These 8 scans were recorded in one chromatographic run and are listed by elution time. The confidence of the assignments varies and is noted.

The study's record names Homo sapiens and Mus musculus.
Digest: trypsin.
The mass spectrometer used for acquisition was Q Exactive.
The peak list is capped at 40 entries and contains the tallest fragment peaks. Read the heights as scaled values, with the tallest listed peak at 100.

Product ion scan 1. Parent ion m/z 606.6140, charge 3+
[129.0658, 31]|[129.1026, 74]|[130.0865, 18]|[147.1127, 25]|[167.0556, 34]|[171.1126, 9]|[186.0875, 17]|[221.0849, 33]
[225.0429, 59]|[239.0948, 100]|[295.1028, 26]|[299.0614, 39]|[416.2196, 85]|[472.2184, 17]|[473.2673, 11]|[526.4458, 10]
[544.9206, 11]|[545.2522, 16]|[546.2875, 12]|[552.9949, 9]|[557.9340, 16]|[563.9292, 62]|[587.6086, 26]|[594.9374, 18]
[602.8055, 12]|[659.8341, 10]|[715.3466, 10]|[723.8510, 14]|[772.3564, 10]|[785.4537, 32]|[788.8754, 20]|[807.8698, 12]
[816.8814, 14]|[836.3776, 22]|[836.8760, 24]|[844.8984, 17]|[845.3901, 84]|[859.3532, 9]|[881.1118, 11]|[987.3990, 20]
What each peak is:
ion	m/z
y1 +K	147.1127
y6	546.2875
y8++ +ER	416.2196
y13++	723.8510
y15++ +GE	816.8814
y15+++	544.9206
y16++ +G	845.3901
y16+++	563.9292
y17+++ +A	587.6086
b2 +GA	129.0658
b3 +G	186.0875
b10	987.3990
y1-H2O	129.1026
y1-NH3	130.0865
y15-H2O++	807.8698
y16-NH3++	836.8760
y15+++ isotope	545.2522
Plausible peptides:
1) GAGGEENKEN(+0.98)ERPSAGSK, likely
2) GAGGEEN(+0.98)KENERPSAGSK, unlikely
Source protein: Signal recognition particle subunit SRP68 (SRP68, Q9UHB9); Protein's organism: Homo sapiens; Observed mass: 1816.820 Da

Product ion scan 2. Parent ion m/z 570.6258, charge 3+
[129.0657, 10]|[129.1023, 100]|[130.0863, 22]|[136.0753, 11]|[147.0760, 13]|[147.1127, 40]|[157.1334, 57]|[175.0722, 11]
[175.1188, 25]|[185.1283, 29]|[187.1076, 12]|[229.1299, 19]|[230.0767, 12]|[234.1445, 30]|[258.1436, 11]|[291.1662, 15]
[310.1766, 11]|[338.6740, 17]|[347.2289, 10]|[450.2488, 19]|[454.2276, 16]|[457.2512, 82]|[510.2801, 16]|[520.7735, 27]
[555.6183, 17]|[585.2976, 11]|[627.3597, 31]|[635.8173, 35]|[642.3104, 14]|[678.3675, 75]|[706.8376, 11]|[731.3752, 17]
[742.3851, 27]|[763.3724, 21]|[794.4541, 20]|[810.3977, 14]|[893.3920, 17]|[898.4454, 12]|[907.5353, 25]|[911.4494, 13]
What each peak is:
ion	m/z
y1 +R	175.1188
y4 +PAN	457.2512
y4++	229.1299
y6 +GI	627.3597
y7 +N(+0.98)	742.3851
y11++	642.3104
y12++ +E	706.8376
y13++ +I	763.3724
b2 +AL	185.1283
y13-CH4SO++	731.3752
a2	157.1334
Plausible peptides:
1) ALIEHEM(+15.99)KN(+0.98)GIPANR, confident
Molecular formula: C72H120N22O24S; Calculated mass: 1708.8567 Da; Intensity explained: 34%; Observed mass: 1708.856 Da

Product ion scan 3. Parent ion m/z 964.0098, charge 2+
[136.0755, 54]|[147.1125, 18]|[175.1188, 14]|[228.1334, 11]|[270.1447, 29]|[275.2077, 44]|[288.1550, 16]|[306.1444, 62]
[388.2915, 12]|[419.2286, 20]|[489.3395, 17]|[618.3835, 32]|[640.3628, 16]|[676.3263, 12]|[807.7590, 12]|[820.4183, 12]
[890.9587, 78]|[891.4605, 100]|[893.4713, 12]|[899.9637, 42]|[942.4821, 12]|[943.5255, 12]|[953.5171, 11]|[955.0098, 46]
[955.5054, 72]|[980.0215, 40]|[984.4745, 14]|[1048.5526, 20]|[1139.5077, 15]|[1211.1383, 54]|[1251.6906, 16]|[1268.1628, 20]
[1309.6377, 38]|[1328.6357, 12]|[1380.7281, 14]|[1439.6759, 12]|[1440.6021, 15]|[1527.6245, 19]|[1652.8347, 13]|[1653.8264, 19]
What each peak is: none made
Plausible peptides: unassigned
Observed mass: 1926.005 Da

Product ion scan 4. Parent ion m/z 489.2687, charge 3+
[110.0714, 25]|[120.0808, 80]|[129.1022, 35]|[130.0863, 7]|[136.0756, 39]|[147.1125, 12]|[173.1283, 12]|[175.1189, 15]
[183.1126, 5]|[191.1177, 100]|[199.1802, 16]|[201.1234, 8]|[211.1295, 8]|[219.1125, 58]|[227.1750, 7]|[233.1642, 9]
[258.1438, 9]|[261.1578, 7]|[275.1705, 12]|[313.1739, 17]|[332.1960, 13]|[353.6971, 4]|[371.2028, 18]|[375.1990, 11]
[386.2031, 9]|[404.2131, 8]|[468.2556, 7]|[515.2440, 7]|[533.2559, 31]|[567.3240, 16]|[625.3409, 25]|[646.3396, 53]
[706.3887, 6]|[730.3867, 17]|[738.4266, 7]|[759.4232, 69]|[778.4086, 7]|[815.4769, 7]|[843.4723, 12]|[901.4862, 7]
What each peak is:
ion	m/z
y1 +K	147.1125
y6	706.3887
y6++	353.6971
b7	759.4232
y1-H2O	129.1022
y1-NH3	130.0863
b7-H2O++	371.2028
imm. F	120.0808
Plausible peptides:
1) KGQRTSTFQINGK with an M+1 precursor, unlikely
Observed mass: 1464.784 Da (M+1 peak)

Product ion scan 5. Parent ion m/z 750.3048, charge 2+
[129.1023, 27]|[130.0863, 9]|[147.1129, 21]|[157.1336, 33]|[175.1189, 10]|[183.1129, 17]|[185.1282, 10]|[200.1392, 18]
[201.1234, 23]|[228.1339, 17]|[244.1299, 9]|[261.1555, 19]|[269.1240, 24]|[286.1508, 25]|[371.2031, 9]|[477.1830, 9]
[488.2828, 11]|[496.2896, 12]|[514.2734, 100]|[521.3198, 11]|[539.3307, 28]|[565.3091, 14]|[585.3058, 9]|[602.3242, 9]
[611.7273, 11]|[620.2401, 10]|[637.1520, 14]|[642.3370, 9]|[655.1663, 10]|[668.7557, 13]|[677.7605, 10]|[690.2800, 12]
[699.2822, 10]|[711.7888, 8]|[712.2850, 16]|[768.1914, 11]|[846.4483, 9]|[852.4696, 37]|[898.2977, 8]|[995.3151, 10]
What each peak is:
ion	m/z
y1 +K	147.1129
y2 +N	261.1555
y4 +VQ	488.2828
y5 +N	602.3242
y7 +ML	846.4483
y1-H2O	129.1023
y1-NH3	130.0863
y2-NH3	244.1299
y3-H2O	371.2031
a2	201.1234
Plausible peptides:
1) EVDEQMLNVQNK, carrying an iron(III) ion in place of three protons (+52.911 Da) at an undetermined site, possible
Observed mass: 1498.595 Da

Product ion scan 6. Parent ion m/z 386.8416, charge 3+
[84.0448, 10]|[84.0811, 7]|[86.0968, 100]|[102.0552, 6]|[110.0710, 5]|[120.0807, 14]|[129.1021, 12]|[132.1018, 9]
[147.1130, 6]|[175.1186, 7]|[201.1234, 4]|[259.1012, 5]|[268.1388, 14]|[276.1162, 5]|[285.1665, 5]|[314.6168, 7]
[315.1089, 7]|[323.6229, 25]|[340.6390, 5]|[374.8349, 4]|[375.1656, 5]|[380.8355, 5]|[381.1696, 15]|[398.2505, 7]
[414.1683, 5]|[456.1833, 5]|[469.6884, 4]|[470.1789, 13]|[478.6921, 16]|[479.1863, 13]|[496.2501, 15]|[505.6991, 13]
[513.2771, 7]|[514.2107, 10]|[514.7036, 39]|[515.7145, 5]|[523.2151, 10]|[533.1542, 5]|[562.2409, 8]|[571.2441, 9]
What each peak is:
ion	m/z
y1 +L	132.1018
b2 +QR	285.1665
b3 +I	398.2505
b4 +D	513.2771
b5++ +E(+37.95)	340.6390
b6++ +F	414.1683
b7++ +E	478.6921
b8++ +A	514.2107
b2-NH3	268.1388
b4-NH3	496.2501
b7-H2O++	469.6884
b7-NH3++	470.1789
b8-NH3++	505.6991
prec-H2O+++	380.8355
prec-NH3+++	381.1696
imm. E-H2O	84.0448
imm. L/I	86.0968
imm. E	102.0552
imm. F	120.0807
Plausible peptides:
1) QRIDEFEAL with a calcium ion in place of two protons (+37.947 Da) (unlocalised), probable
Source protein: Ezrin (EZR, P15311); Protein's organism: Homo sapiens; Observed mass: 1157.503 Da

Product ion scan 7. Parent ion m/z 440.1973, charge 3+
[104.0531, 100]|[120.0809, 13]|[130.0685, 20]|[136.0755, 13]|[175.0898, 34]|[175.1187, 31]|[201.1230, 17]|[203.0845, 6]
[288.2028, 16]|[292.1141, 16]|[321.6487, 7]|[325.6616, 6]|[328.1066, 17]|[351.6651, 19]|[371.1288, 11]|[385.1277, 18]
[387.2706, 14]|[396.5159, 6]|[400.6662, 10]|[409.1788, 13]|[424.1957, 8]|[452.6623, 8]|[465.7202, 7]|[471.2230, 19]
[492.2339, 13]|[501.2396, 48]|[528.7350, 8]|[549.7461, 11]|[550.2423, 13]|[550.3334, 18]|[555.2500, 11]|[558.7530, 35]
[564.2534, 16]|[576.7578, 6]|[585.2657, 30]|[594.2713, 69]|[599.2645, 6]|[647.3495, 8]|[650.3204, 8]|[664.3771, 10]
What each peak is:
ion	m/z
y1 +R	175.1187
y2 +I	288.2028
y3 +V	387.2706
y4 +Y	550.3334
y5 +N	664.3771
y6++ +D(+37.95)	409.1788
y7++ +L	465.7202
y8++ +A	501.2396
y9++ +D	558.7530
y10++ +A	594.2713
y10+++	396.5159
b2 +MA	203.0845
y5-NH3	647.3495
y6-NH3++	400.6662
y8-H2O++	492.2339
y9-H2O++	549.7461
y9-NH3++	550.2423
y10-H2O++	585.2657
a2	175.0898
imm. M	104.0531
imm. Y	136.0755
Plausible peptides:
1) MADALDNYVIR, carrying a calcium ion in place of two protons (+37.947 Da) at an undetermined site, probable
Source protein: Propionyl-CoA carboxylase alpha chain, mitochondrial (PCCA, P05165); Protein's organism: Homo sapiens; Observed mass: 1317.570 Da

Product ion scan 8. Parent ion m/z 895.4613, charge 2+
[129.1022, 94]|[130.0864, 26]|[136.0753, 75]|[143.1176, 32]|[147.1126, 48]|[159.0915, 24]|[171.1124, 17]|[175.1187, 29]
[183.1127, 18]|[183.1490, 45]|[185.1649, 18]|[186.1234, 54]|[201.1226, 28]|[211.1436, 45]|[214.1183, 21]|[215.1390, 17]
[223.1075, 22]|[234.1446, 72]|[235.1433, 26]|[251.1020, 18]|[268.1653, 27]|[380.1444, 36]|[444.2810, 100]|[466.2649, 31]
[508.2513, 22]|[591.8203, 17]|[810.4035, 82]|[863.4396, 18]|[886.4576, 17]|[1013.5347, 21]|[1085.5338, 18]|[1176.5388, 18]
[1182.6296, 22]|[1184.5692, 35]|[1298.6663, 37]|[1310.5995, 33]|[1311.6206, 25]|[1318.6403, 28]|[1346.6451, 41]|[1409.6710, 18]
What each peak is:
ion	m/z
y1 +K	147.1126
y2 +S	234.1446
y4 +PI	444.2810
y12	1310.5995
y13 +V	1409.6710
y15++ +PL	810.4035
b2 +GL	171.1124
b3 +P	268.1653
b13	1346.6451
y1-H2O	129.1022
y1-NH3	130.0864
a2	143.1176
a13	1318.6403
prec-H2O++	886.4576
imm. W	159.0915
Plausible peptides:
1) GLPLVDDGGWNTVPISK and a sodium ion in place of a proton (+21.982 Da), position not fixed by the fragments, possible
Observed mass: 1788.908 Da